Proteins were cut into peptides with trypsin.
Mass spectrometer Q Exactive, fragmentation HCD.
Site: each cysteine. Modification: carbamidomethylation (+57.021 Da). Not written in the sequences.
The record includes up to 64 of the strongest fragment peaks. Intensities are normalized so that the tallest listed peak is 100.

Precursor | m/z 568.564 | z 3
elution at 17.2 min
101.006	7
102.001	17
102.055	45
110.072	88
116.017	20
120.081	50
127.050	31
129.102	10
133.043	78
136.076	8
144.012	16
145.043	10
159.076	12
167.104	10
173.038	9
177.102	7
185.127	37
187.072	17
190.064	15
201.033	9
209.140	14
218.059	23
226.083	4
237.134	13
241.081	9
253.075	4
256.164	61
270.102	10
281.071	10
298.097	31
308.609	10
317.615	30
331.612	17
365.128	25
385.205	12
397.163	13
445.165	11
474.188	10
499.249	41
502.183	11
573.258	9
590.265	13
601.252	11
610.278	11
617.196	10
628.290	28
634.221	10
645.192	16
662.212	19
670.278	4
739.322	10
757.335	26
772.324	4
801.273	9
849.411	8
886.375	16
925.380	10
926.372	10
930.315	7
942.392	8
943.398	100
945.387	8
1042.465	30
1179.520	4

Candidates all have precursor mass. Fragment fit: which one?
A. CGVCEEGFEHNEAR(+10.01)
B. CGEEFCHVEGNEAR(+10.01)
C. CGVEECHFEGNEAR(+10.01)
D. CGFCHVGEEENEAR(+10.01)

Answer: D, CGFCHVGEEENEAR(+10.01). The matched b and y ions number 6 for A, 6 for B, 6 for C and 17 for D.

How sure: very strong
What each peak is:
185.13: y1 +R(+10.01)
256.16: y2 +A
385.21: y3 +E
499.25: y4 +N
628.29: y5 +E
757.34: y6 +E
886.38: y7 +E
943.40: y8 +G
1042.47: y9 +V
1179.52: y10 +H
590.27: y10^2
670.28: y11^2 +C
772.32: y13^2 +GF
218.06: b2 +CG
365.13: b3 +F
662.21: b5 +CH
331.61: b5^2
610.28: y5-H2O
739.32: y6-H2O
925.38: y8-H2O
926.37: y8-NH3
133.04: a1
190.06: a2
634.22: a5
159.08: int. GE-CO
187.07: int. GE
209.14: int. HV-CO
237.13: int. HV
270.10: int. CH-CO
298.10: int. CH
397.16: int. CHV
445.17: int. FCH
502.18: int. GFCH
102.06: immonium E
110.07: immonium H
120.08: immonium F